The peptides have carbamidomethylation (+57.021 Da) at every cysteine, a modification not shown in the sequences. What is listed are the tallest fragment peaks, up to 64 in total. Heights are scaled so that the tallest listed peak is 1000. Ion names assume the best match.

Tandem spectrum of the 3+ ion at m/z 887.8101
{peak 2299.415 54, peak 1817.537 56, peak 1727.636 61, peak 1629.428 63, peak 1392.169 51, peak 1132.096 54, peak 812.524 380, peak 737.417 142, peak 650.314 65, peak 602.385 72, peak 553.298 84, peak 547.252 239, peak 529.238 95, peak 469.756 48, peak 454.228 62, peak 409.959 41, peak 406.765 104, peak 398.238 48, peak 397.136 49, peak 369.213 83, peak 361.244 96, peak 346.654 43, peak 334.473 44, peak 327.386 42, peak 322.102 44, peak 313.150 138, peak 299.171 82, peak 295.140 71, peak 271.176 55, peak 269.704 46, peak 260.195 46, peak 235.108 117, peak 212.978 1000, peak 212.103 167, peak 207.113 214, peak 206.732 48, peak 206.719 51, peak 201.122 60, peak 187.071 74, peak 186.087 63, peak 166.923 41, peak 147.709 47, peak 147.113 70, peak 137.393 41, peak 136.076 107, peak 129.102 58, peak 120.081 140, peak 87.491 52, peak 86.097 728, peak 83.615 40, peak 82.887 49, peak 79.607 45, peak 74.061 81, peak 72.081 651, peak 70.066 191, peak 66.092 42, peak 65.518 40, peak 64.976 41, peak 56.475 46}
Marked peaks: y(1) +K (147.113); y(1) 2+ (74.061); y(2) +L (260.195); y(3) +T (361.244); y(5) +IQ (602.385); y(7) +PI (812.524); y(7) 2+ (406.765); b(2) +SF (235.108); b(5) +PNT (547.252); y(1)-H2O (129.102); b(5)-H2O (529.238); a(2) (207.113); int GAG (186.087); int GE (187.071); int SL (201.122); int PN (212.103); int PNT-H2O (295.140); int GAGL (299.171); int PNT (313.150); int PSLA (369.213); P immonium (70.066); V immonium (72.081); L/I immonium (86.097); F immonium (120.081); Y immonium (136.076)
Plausible peptides: {"SFPNTPSLAYGESTVGAGLPIIQTLK": 0.90}
Modifications: none; Formula: C121H193N29O38; Monoisotopic mass: 2660.4061 Da; Mass error: +0.9 ppm; Protein: Homoserine dehydrogenase (CNAG_04776, J9VVM7); Protein positions: 138-163; Protein's organism: Cryptococcus neoformans; Neutral mass: 2660.408 Da; Order not fixed by the main ion series: S1-F2, P3-T5, P6-L19, P20-I21, I22-Q23

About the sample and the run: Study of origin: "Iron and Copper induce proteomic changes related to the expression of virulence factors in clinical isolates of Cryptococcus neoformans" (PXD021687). The sample comes from Cryptococcus neoformans VNI. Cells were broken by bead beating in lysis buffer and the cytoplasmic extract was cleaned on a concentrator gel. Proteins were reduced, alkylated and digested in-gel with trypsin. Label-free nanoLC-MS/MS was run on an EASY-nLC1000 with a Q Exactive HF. Conditions of this sample: strain: clinical isolate 2807 (VNI); material: cytoplasmic protein extract of yeast cells; medium: minimal medium. Proteins were proteolysed with trypsin. Run on Q Exactive HF.